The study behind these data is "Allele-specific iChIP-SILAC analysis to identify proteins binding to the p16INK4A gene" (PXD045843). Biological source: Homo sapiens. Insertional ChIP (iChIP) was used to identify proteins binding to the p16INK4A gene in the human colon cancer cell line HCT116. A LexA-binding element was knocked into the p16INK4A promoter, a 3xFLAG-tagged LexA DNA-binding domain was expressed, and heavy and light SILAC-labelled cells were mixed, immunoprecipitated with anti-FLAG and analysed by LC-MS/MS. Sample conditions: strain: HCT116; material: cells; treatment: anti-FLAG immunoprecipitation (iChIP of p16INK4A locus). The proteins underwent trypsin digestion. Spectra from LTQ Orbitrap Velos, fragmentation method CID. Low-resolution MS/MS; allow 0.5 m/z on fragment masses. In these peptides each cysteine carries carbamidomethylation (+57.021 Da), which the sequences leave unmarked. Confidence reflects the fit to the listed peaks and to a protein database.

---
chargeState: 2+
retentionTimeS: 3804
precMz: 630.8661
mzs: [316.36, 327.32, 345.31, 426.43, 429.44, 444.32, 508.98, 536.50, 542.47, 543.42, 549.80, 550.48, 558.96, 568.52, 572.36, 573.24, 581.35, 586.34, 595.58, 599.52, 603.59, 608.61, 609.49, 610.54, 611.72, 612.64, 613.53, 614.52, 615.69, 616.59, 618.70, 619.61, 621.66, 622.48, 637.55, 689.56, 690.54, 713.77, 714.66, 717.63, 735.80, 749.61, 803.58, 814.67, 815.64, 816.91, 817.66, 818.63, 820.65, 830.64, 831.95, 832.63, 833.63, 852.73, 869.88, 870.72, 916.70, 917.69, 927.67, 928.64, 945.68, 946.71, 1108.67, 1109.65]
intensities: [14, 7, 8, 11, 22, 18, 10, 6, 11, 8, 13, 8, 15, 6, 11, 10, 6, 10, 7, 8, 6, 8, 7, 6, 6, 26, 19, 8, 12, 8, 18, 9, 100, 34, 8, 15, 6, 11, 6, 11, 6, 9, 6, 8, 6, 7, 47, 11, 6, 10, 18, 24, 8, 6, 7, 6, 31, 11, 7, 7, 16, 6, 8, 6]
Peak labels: {"316.36": "y(2)", "429.44": "y(3)", "542.47": "y(4)", "689.56": "y(5)", "817.66": "y(6)", "916.70": "y(7)", "558.96": "y(9)++", "345.31": "b(4)", "444.32": "b(5)", "572.36": "b(6)", "832.63": "b(8)", "945.68": "b(9)", "1108.67": "b(10)", "327.32": "b(4)-H2O", "426.43": "b(5)-H2O", "814.67": "b(8)-H2O", "927.67": "b(9)-H2O", "621.66": "parent-H2O++", "690.54": "y(5) isotope", "818.63": "y(6) isotope", "833.63": "b(8) isotope", "917.69": "y(7) isotope", "946.71": "b(9) isotope", "1109.65": "b(10) isotope"}
Proposed sequence: SGSLVQFLLYK(+6)
Confidence in the match: 0.99
Formula: C54[13C]6H95N13O16
Share of listed intensity explained: 52%
Bond coverage: 8 of 10
Source protein: Melanoma-associated antigen B2 (MAGEB2, O15479)
Location: 115-125
Species: Homo sapiens
Neutral mass: 1259.718 Da
Order taken from the database: S1-G2, S3-L4